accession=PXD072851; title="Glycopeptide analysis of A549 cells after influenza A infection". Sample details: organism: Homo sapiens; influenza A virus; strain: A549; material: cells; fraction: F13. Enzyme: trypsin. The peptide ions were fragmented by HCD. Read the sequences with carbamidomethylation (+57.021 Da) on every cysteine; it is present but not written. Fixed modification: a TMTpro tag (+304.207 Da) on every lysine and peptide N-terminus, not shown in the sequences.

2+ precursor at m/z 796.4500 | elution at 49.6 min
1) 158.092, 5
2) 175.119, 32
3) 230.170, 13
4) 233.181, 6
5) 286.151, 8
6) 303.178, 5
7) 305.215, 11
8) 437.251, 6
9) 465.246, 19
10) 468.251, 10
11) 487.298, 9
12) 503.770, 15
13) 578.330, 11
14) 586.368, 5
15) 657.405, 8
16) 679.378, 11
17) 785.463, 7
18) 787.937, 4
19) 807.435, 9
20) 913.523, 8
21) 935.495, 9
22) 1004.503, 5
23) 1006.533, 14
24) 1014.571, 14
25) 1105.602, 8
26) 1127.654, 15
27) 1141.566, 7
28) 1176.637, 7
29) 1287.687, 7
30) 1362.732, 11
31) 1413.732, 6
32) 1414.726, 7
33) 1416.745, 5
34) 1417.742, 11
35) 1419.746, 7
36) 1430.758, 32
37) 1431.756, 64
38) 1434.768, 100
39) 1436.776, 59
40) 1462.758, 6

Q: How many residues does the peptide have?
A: 11 residues long.

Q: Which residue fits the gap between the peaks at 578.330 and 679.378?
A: Spacing 101.048 -> threonine (T), residue mass 101.048.

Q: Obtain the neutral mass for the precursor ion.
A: Using (m/z − 1.00728) × 2, the mass is 1590.885 Da.

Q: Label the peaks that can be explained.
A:
- y1+, 175.12
- y2+, 303.18
- y4+, 487.30
- y5+, 586.37
- y6+, 657.41
- y7+, 785.46
- y8+, 913.52
- y9+, 1014.57
- y10+, 1127.65
- b1+, 465.25
- b2+, 578.33
- b3+, 679.38
- b4+, 807.44
- b5+, 935.50
- b6+, 1006.53
- b7+, 1105.60
- b8+, 1176.64
- y1-NH3+, 158.09
- y2-NH3+, 286.15
- a1+, 437.25
- parent-NH3++, 787.94
- tag ion, 305.22

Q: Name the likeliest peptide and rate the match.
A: {"CLTQQAVALQR": "firm, 99%"}